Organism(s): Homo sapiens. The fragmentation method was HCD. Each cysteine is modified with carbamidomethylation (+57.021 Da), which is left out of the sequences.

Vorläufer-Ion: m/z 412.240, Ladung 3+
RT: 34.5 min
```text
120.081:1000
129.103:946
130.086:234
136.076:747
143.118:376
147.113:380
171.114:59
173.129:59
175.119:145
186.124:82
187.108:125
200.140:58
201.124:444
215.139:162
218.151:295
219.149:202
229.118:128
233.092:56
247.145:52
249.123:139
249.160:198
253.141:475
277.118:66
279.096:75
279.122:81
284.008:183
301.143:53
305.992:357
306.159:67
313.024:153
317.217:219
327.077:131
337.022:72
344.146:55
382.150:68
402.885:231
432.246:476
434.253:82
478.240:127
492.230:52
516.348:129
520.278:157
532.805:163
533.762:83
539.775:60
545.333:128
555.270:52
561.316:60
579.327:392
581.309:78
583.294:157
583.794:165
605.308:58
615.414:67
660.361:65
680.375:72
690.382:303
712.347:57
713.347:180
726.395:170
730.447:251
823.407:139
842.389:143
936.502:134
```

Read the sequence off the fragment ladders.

The uncharged mass of the precursor at m/z 412.240 (3+) is 1233.698 Da.

y-ion series, C-terminus onward, starting at 19.018 (water plus a proton):
y1 147.113: +128.095 = K
y2 218.151: +71.038 = A
y3 317.217: +99.066 = V
y4 432.246: +115.029 = D
y5 545.333: +113.087 = L/I
y6 660.361: +115.028 = D
y8 936.502: +276.141 = possibly L/I + Y (order not shown)
From the last y ion to the intact peptide (MH+): 298.20 = unidentified residues

b series, read from the N-terminus, beginning at a proton (1.007):
b? 171.114: +170.107 = possibly A + V, or G + L/I (order not shown)
b? 690.382: +519.268 = unidentified residues

Between the cleavages of b 171.114 and y 936.502, by the precursor mass: 128.10 = K

These singly charged ions give only part of the sequence: [gap 170.107]K[gap 276.141]DLDVAK. L stands for leucine or isoleucine, which have the same mass.

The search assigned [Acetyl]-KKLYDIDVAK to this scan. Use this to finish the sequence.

170.107 = [Acetyl]-K (calculated 170.106)
276.141 = LY (calculated 276.147)
Total: 1233.697 Da calculated, 1233.698 Da from the precursor.

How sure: very strong, 99%
Fragment annotation:
- y1-H2O, 129.103
- y1-NH3, 130.086
- imm. Y, 136.076
- a1, 143.118
- y1, 147.113
- b1, 171.114
- y2-H2O, 200.140
- y2-NH3, 201.124
- y2, 218.151
- y3, 317.217
- internal DID, 344.146
- y4, 432.246
- internal KLYD, 520.278
- y9²⁺, 532.805
- y5, 545.333
- y6, 660.361
- b5, 690.382
- y8, 936.502